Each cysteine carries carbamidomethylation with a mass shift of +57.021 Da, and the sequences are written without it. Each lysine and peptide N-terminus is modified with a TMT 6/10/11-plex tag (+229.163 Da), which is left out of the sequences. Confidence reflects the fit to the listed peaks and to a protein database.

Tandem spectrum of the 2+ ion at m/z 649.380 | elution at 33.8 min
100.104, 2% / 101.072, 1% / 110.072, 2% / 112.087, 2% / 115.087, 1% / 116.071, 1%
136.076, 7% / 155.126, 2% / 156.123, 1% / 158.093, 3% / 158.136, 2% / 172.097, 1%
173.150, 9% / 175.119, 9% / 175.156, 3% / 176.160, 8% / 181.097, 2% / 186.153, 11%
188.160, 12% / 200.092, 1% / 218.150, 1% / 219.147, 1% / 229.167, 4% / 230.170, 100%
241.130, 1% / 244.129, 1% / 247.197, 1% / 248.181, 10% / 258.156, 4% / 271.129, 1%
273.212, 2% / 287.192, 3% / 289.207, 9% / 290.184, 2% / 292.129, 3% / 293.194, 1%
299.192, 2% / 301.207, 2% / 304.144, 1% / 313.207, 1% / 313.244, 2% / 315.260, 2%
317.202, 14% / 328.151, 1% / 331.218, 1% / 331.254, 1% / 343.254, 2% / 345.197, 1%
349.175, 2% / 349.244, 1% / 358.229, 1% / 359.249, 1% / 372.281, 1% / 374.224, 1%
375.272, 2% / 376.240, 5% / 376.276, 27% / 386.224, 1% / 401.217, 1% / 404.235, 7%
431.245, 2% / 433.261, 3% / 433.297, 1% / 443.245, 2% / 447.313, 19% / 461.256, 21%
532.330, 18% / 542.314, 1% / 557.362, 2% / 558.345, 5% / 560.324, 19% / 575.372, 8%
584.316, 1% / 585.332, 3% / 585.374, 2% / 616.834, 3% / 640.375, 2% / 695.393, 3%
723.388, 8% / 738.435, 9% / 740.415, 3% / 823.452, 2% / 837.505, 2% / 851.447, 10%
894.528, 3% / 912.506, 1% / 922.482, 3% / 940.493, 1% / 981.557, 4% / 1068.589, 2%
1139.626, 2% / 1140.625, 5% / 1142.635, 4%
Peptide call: SSGVYQAK
Confidence: 99%
Modified residues: only the fixed ones
Formula: C52[13C]8H98N12[15N]2O17
Intensity explained: 66%
Backbone bonds with an ion: 7 of 7
Precursor neutral mass: 1296.745 Da
Residues whose order the peaks leave open: none
Fragment annotation: 376.276 (y1), 447.313 (y2), 575.372 (y3), 738.435 (y4), 837.505 (y5), 894.528 (y6), 981.557 (y7), 317.202 (b1), 404.235 (b2), 461.256 (b3), 560.324 (b4), 723.388 (b5), 851.447 (b6), 922.482 (b7), 359.249 (y1-NH3), 557.362 (y3-H2O), 558.345 (y3-NH3), 386.224 (b2-H2O), 443.245 (b3-H2O), 542.314 (b4-H2O), 289.207 (a1), 376.240 (a2), 433.261 (a3), 532.330 (a4), 695.393 (a5), 823.452 (a6), 640.375 (p-H2O²⁺), 244.129 (internal SGV), 101.072 (immonium Q), 136.076 (immonium Y), 230.170 (cleaved tag)

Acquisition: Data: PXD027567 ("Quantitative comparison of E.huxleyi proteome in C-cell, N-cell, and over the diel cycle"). The biological source of the sample is Emiliania huxleyi. Protein digestion was performed with trypsin. The fragmentation method was HCD, and the measurements were made on Q Exactive HF.